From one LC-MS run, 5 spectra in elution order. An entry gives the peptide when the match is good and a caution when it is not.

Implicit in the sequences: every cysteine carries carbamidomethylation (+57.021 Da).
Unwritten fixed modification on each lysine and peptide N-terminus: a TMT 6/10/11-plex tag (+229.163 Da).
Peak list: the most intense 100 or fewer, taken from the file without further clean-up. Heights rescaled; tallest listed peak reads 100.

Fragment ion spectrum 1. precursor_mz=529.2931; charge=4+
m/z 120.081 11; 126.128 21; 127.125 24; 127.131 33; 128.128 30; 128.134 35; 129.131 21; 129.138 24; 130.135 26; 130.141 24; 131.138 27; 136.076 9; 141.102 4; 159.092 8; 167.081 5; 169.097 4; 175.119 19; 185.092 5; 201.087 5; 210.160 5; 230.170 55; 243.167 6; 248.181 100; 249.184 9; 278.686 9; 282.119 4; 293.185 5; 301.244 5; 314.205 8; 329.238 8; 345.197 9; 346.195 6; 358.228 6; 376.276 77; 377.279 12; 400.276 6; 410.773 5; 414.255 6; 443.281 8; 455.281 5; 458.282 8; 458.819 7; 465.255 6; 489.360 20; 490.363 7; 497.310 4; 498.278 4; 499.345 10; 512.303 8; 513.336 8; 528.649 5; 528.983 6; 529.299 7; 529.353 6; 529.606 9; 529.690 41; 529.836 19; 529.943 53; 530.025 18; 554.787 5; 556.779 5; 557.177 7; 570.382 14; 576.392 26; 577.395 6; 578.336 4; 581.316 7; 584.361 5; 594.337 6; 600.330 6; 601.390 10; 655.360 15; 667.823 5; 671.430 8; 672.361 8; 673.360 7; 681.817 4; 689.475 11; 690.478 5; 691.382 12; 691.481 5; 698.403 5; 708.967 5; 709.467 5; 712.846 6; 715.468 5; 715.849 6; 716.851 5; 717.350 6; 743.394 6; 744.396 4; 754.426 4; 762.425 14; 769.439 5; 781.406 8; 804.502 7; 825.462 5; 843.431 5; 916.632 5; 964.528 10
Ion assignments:
| m/z | ion |
|---|---|
| 126.128 | tag reporter |
| 127.125 | tag reporter |
| 127.131 | tag reporter |
| 128.128 | tag reporter |
| 128.134 | tag reporter |
| 129.131 | tag reporter |
| 129.138 | tag reporter |
| 130.135 | tag reporter |
| 130.141 | tag reporter |
| 131.138 | tag reporter |
| 230.170 | intact tag |
| 282.119 | GSH internal |
| 314.205 | LSL internal |
| 376.276 | y1 |
| 377.279 | y1 M+1 |
| 489.360 | y2 |
| 490.363 | y2 M+1 |
| 576.392 | y3 |
| 577.395 | y3 M+1 |
| 584.361 | b4 |
| 689.475 | y4 |
| 690.478 | y4 M+1 |
| 712.846 | b12++ |
| 769.439 | b6 |
| 804.502 | y5 |
| 964.528 | y6 |
Peptide call: APSVANVGSHCDLSLK via the M+1 peak
Confidence in the match: 98%
Modifications: only the fixed ones
Explained intensity: 43%
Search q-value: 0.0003
Order not shown by the fragments: A1-V4, A5-N6, V7-H10

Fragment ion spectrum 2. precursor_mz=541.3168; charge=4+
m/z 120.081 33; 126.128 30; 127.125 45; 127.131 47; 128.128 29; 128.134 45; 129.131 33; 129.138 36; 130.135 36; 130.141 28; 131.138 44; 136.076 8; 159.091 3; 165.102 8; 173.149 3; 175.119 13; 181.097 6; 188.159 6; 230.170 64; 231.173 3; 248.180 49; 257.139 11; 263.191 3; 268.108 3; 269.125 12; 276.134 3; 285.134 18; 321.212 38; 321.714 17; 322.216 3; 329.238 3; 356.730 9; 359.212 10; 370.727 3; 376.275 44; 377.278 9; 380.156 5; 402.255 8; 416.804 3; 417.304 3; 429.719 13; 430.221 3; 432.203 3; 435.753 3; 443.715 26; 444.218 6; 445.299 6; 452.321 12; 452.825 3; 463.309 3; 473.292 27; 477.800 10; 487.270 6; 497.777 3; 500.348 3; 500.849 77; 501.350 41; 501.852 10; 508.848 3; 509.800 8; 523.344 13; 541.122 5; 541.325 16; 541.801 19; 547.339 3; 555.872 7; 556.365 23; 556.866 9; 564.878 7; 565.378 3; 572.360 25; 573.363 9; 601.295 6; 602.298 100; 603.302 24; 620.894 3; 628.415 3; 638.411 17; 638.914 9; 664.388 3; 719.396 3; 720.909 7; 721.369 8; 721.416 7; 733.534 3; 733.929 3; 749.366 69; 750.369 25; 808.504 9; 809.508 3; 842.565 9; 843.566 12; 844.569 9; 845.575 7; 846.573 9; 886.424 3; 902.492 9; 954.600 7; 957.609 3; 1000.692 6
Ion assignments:
| m/z | ion |
|---|---|
| 120.081 | imm(F) |
| 126.128 | tag reporter |
| 127.125 | tag reporter |
| 127.131 | tag reporter |
| 128.128 | tag reporter |
| 128.134 | tag reporter |
| 129.131 | tag reporter |
| 129.138 | tag reporter |
| 130.135 | tag reporter |
| 130.141 | tag reporter |
| 131.138 | tag reporter |
| 230.170 | intact tag |
| 231.173 | intact tag M+1 |
| 257.139 | FH-CO internal |
| 276.134 | FQ internal |
| 285.134 | FH internal |
| 359.212 | b1 |
| 376.275 | y1 |
| 377.278 | y1 M+1 |
| 402.255 | a2 |
| 416.804 | y3++ |
| 417.304 | y3++ M+1 |
| 432.203 | FHF internal |
| 443.715 | b6++ |
| 444.218 | b6++ M+1 |
| 452.321 | y4++ |
| 452.825 | y4++ M+1 |
| 487.270 | b3 |
| 500.849 | y5++ |
| 501.350 | y5++ M+1 |
| 501.852 | y5++ M+2 |
| 556.365 | y6-NH3++ |
| 556.866 | y6-NH3++ M+1 |
| 564.878 | y6++ |
| 565.378 | y6++ M+1 |
| 602.298 | b4 |
| 603.302 | b4 M+1 |
| 638.411 | y7++ |
| 638.914 | y7++ M+1 |
| 721.369 | a5 |
| 733.534 | y2 |
| 749.366 | b5 |
| 750.369 | b5 M+1 |
| 886.424 | b6 |
| 1000.692 | y5 |
Peptide call: EAGDFHFQPAVKK via the M+1 peak
Confidence in the match: 99%
Modifications: only the fixed ones
Explained intensity: 69%
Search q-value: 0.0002
Order not shown by the fragments: A2-G3

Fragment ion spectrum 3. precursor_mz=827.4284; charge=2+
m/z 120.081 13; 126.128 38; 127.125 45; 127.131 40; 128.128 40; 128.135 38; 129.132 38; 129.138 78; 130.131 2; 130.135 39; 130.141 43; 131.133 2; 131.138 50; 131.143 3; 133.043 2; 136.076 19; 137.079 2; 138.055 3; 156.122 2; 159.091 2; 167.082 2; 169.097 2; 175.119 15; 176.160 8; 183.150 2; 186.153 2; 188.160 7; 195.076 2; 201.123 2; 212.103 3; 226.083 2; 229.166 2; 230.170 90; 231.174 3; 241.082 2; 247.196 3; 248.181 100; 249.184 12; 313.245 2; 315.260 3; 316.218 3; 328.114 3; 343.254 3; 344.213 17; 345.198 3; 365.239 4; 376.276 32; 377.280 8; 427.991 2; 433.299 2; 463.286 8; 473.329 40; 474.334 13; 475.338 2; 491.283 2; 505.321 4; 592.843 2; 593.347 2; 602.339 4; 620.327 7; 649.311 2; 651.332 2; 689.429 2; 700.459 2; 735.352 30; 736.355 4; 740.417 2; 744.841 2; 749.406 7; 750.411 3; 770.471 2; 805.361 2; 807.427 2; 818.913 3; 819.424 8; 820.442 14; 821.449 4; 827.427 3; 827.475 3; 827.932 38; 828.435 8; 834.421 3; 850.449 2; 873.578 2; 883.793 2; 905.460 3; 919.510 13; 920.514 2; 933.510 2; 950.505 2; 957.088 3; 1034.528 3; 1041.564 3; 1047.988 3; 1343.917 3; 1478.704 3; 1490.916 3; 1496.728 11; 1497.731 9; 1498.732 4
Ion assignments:
| m/z | ion |
|---|---|
| 120.081 | imm(F) |
| 126.128 | tag reporter |
| 127.125 | tag reporter |
| 127.131 | tag reporter |
| 128.128 | tag reporter |
| 128.135 | tag reporter |
| 129.132 | tag reporter |
| 129.138 | tag reporter |
| 130.131 | tag reporter |
| 130.135 | tag reporter |
| 130.141 | tag reporter |
| 131.133 | tag reporter |
| 131.138 | tag reporter |
| 131.143 | tag reporter |
| 230.170 | intact tag |
| 231.174 | intact tag M+1 |
| 316.218 | a1 |
| 344.213 | b1 |
| 376.276 | y1 |
| 377.280 | y1 M+1 |
| 463.286 | a2 |
| 491.283 | b2 |
| 505.321 | y2 |
| 602.339 | y3 |
| 620.327 | b3 |
| 735.352 | b4 |
| 736.355 | b4 M+1 |
| 749.406 | y4 |
| 750.411 | y4 M+1 |
| 818.913 | precursor-NH3++ |
| 820.442 | y5 |
| 821.449 | y5 M+1 |
| 827.427 | precursor++ |
| 834.421 | b5 |
| 905.460 | b6 |
| 919.510 | y6 |
| 920.514 | y6 M+1 |
| 1034.528 | y7 |
Peptide call: NFEDVAFD[Dehydrated]EK
Confidence in the match: 80%
Also possible: NFEDVAFDE[Dehydrated]K, probability 5%
The doubt is over which residue is modified.

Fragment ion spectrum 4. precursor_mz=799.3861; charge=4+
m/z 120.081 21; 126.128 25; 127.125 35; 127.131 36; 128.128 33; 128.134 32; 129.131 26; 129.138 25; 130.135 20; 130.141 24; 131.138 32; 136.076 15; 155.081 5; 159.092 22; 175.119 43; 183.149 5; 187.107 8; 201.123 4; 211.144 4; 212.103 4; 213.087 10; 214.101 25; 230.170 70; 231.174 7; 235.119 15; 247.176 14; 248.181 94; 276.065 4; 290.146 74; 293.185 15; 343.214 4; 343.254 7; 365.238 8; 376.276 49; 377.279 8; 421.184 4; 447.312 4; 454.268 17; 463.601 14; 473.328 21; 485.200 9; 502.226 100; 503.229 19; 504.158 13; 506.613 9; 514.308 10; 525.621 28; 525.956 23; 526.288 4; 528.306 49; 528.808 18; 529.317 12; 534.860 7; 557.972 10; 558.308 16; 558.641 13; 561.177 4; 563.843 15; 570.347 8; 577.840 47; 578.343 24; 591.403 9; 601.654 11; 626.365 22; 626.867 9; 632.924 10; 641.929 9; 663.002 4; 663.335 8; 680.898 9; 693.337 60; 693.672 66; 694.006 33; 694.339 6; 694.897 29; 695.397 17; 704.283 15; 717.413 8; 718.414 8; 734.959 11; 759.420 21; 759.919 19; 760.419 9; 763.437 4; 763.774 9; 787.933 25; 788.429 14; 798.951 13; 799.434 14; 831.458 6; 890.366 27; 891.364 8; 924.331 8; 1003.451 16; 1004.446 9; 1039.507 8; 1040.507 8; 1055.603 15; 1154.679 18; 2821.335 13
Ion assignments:
| m/z | ion |
|---|---|
| 126.128 | tag reporter |
| 127.125 | tag reporter |
| 127.131 | tag reporter |
| 128.128 | tag reporter |
| 128.134 | tag reporter |
| 129.131 | tag reporter |
| 129.138 | tag reporter |
| 130.135 | tag reporter |
| 130.141 | tag reporter |
| 131.138 | tag reporter |
| 155.081 | GP internal |
| 159.092 | imm(W) |
| 175.119 | y1 |
| 213.087 | DP internal |
| 230.170 | intact tag |
| 231.174 | intact tag M+1 |
| 235.119 | PH internal |
| 276.065 | CD internal |
| 290.146 | y2 |
| 343.214 | b4++ |
| 421.184 | PHEG internal |
| 463.601 | b10+++ |
| 485.200 | y4-NH3 |
| 502.226 | y4 |
| 503.229 | y4 M+1 |
| 504.158 | PMCD internal |
| 506.613 | b11+++ |
| 525.621 | b12+++ |
| 525.956 | b12+++ M+1 |
| 526.288 | b12+++ M+2 |
| 528.306 | b7++ |
| 528.808 | b7++ M+1 |
| 529.317 | b3 |
| 557.972 | b13+++ |
| 558.308 | b13+++ M+1 |
| 558.641 | b13+++ M+2 |
| 577.840 | b8++ |
| 578.343 | b8++ M+1 |
| 601.654 | b14+++ |
| 626.365 | b9++ |
| 626.867 | b9++ M+1 |
| 693.337 | b16+++ |
| 693.672 | b16+++ M+1 |
| 694.006 | b16+++ M+2 |
| 694.339 | b16+++ M+3 |
| 694.897 | b10++ |
| 695.397 | b10++ M+1 |
| 704.283 | y6 |
| 759.420 | b11++ |
| 759.919 | b11++ M+1 |
| 760.419 | b11++ M+2 |
| 787.933 | b12++ |
| 788.429 | b12++ M+1 |
| 890.366 | y7 |
| 891.364 | y7 M+1 |
| 1003.451 | y8 |
| 1004.446 | y8 M+1 |
| 1039.507 | b16++ |
| 1055.603 | b7 |
| 1154.679 | b8 |
Peptide call: ALDRLQEVPHEGPMCDLLWSDPDDR via the M+1 peak
Confidence in the match: 99%
Modifications: only the fixed ones
Explained intensity: 73%
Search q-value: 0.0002
Order not shown by the fragments: A1-D3, L5-E7, C15-D16, S20-D21, P22-D23

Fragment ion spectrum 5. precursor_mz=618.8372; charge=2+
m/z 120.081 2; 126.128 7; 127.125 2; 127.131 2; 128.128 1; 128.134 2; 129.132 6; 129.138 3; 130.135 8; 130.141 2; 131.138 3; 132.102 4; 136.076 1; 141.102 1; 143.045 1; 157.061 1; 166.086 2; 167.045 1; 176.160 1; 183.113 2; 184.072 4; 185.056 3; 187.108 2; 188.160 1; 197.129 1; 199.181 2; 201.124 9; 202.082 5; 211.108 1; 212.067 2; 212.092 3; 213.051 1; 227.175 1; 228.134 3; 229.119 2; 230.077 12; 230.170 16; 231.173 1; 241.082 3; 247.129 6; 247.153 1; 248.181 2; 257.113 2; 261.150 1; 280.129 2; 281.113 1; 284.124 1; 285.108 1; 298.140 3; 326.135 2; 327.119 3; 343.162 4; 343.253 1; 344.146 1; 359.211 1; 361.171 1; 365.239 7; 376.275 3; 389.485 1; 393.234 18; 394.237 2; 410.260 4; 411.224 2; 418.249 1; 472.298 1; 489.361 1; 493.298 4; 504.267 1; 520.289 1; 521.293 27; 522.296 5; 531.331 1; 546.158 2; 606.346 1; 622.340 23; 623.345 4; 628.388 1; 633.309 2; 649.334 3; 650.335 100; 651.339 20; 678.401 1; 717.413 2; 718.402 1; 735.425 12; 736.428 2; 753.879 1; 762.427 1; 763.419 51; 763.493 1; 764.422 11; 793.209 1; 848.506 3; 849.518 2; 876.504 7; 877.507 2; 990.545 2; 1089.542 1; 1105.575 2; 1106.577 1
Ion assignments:
| m/z | ion |
|---|---|
| 126.128 | tag reporter |
| 127.125 | tag reporter |
| 127.131 | tag reporter |
| 128.128 | tag reporter |
| 128.134 | tag reporter |
| 129.132 | tag reporter |
| 129.138 | tag reporter |
| 130.135 | tag reporter |
| 130.141 | tag reporter |
| 131.138 | tag reporter |
| 132.102 | y1 |
| 136.076 | imm(Y) |
| 199.181 | LI-CO internal |
| 202.082 | ND-CO internal |
| 227.175 | LI internal |
| 228.134 | IN internal |
| 229.119 | y2-H2O |
| 230.077 | ND internal |
| 230.170 | intact tag |
| 231.173 | intact tag M+1 |
| 247.129 | y2 |
| 343.162 | y3-H2O |
| 344.146 | y3-NH3 |
| 361.171 | y3 |
| 365.239 | a1 |
| 393.234 | b1 |
| 394.237 | b1 M+1 |
| 493.298 | a2 |
| 504.267 | b2-NH3 |
| 521.293 | b2 |
| 522.296 | b2 M+1 |
| 622.340 | a3 |
| 623.345 | a3 M+1 |
| 633.309 | b3-NH3 |
| 650.335 | b3 |
| 651.339 | b3 M+1 |
| 735.425 | a4 |
| 736.428 | a4 M+1 |
| 763.419 | b4 |
| 764.422 | b4 M+1 |
| 848.506 | a5 |
| 876.504 | b5 |
| 877.507 | b5 M+1 |
| 990.545 | b6 |
| 1105.575 | b7 |
| 1106.577 | b7 M+1 |
Peptide call: YQELINDI
Confidence in the match: 99%
Modifications: only the fixed ones
Explained intensity: 83%
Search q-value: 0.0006
Peptide ends: one end was not made by the enzyme
Order not shown by the fragments: none

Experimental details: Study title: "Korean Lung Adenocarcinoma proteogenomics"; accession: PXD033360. The sample derives from Homo sapiens. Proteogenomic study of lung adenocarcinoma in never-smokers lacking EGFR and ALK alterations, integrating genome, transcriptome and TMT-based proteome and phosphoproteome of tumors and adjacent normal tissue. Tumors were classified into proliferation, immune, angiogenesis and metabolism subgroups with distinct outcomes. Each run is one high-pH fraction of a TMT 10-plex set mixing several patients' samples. Experimental condition: material: lung tissue; clinical group: never-smoker lung adenocarcinoma without EGFR or ALK alteration; extract: tryptic peptides, high-pH reversed-phase fraction, global proteome; fraction: 2. The peptides result from digestion with trypsin. Instrument and fragmentation method: Q Exactive, HCD.